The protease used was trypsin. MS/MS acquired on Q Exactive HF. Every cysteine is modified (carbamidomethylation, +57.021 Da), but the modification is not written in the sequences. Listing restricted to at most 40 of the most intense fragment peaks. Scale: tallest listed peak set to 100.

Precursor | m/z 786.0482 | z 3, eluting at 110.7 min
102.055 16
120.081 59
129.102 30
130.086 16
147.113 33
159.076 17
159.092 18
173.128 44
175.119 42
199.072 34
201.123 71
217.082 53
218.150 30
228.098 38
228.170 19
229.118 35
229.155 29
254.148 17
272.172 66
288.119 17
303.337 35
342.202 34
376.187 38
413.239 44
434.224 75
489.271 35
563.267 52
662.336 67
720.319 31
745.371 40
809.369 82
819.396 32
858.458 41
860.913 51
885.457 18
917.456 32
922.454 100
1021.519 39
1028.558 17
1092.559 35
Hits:
#1 ASSLDM[+15.9949]VVAGTSEAVLM[+15.9949]VESEAK [high, 99%]
Calculated mass: 2355.1185 Da
Explained intensity: 66%
Residues whose order the peaks leave open: A1-S2, S3-V7, A9-E13, S20-E21
Explained peaks: 147.113 y1, 218.150 y2, 434.224 y4, 563.267 y5, 662.336 y6, 809.369 y7, 922.454 y8, 1021.519 y9, 1092.559 y10, 159.076 b2, 720.319 b7, 819.396 b8, 129.102 y1-H2O, 130.086 y1-NH3, 201.123 y2-NH3, 745.371 y7-CH4SO, 858.458 y8-CH4SO, 1028.558 y10-CH4SO, 228.098 b3-H2O, 199.072 SE-H2O internal, 217.082 SE internal, 229.118 LD internal, 288.119 SEA internal, 413.239 EAVL internal, 102.055 immonium E